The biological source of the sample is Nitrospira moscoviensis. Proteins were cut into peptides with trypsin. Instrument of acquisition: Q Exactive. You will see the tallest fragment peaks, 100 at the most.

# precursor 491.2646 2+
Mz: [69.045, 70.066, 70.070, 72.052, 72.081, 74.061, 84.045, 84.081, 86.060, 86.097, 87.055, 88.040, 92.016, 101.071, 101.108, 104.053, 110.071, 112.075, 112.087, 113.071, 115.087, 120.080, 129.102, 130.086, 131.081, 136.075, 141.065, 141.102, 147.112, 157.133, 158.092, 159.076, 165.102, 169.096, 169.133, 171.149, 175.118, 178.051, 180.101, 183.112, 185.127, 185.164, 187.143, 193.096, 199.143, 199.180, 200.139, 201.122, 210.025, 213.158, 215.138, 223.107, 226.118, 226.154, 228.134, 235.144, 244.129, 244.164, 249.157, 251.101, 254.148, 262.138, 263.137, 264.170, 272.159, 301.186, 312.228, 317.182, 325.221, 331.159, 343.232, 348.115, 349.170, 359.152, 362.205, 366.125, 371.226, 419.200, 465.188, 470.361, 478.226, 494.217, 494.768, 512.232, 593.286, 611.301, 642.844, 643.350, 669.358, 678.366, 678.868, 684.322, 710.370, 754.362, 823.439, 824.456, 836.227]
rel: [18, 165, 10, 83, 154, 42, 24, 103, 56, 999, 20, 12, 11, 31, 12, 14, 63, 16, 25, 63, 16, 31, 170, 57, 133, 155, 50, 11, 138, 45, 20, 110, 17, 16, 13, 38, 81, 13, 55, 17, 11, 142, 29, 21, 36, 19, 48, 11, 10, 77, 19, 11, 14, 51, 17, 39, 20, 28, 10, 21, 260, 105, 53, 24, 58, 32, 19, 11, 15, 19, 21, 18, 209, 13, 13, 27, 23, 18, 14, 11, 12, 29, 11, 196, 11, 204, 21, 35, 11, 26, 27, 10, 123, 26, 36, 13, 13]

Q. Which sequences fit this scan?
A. {"GTLVVYSDK": "99%"}

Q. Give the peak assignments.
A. y1 147.112, y2 262.138, y3 349.170, y4 512.232, y5 611.301, y6 710.370, b2 159.076, b3 272.159, b4 371.226, y1-H2O 129.102, y1-NH3 130.086, y2-H2O 244.129, y3-H2O 331.159, y4-H2O 494.217, y5-H2O 593.286, b2-H2O 141.065, b3-H2O 254.148, a2 131.081, a3 244.164, a4 343.232, internal VV-CO 171.149, internal LV-CO 185.164, internal TL-CO 187.143, internal VV 199.143, internal LV 213.158, internal TL 215.138, internal YS-CO 223.107, internal VY-CO 235.144, internal YS 251.101, internal VY 263.137, internal LVV 312.228, internal YSD-H2O 348.115, internal VVY 362.205, internal YSD 366.125, immonium V 72.081, immonium T 74.061, immonium K-NH3 84.081, immonium L/I 86.097, immonium D 88.040, immonium K 101.108, immonium Y 136.075